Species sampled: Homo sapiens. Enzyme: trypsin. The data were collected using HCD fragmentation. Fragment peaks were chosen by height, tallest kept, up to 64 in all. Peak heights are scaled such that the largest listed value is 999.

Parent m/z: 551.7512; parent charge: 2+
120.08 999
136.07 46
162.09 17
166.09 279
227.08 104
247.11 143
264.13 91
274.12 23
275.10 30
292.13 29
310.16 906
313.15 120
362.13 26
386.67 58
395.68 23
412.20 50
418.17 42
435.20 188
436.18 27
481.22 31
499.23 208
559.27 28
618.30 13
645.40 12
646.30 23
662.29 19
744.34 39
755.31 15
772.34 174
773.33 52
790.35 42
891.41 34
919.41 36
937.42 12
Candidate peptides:
1. QYSGK(bio)FF	90%
Formula: C53H71N11O13S | Monoisotopic mass: 1101.4954 Da | Precursor error: -6.8 ppm | Bonds covered: 4 of 6 | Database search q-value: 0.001 | Source protein: Heterogeneous nuclear ribonucleoprotein K (HNRNPK, P61978) | Location: 457-463 | Taxon: Homo sapiens | Order taken from the database: Q1-Y2, S3-G4
Labelled peaks:
y1: 166.09
y2: 313.15
b2: 292.13
b4: 436.18
b5: 790.35
b5++: 395.68
b6: 937.42
b2-H2O: 274.12
b2-NH3: 275.10
b3-NH3: 362.13
b4-H2O: 418.17
b5-H2O: 772.34
b5-NH3: 773.33
b5-H2O++: 386.67
b6-H2O: 919.41
a2: 264.13
int GK(bio): 412.20
int SGK(bio)-H2O: 481.22
int SGK(bio): 499.23
int GK(bio)F: 559.27
int SGK(bio)F: 646.30
int YSGK(bio): 662.29
imm F: 120.08
imm Y: 136.07